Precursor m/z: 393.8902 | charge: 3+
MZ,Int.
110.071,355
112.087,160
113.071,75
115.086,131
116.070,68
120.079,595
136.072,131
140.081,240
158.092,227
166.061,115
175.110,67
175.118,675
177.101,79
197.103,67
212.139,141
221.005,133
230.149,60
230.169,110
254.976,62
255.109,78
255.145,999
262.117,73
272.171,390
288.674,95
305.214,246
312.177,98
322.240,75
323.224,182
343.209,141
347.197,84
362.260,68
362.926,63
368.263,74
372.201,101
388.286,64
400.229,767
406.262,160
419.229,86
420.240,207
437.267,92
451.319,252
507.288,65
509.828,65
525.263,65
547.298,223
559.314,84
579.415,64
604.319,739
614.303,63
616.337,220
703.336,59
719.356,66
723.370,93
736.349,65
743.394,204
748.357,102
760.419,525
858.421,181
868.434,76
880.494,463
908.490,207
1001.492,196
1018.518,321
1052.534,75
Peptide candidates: {"(+304.21)-DRGFGAPR": "99%"}
Modifications: a TMTpro tag on the N-terminus | Calculated mass: 1178.6481 Da | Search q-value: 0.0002 | Observed mass: 1178.649 Da | Residues whose order the peaks leave open: none
Peaks accounted for:
ion	m/z
imm R-NH3	112.09
imm F	120.08
y1-NH3	158.09
y1	175.12
y2-NH3	255.15
int GFG	262.12
y2	272.17
b2^2	288.67
tag ion	305.21
y3	343.21
y7-NH3^2	372.20
y4	400.23
b5^2	419.23
b1	420.24
y5	547.30
b2-NH3	559.31
y6	604.32
b3-NH3	616.34
y7-NH3	743.39
y7	760.42
a6	880.49
b6	908.49

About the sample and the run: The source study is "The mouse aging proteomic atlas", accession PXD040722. The biological source of the sample is Mus musculus. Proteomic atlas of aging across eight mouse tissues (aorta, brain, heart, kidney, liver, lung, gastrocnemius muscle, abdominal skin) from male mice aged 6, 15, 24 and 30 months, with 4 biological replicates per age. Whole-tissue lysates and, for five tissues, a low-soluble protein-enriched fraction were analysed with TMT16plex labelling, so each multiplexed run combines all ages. The digesting enzyme was trypsin. What were the spectra measured on? Orbitrap Fusion Lumos.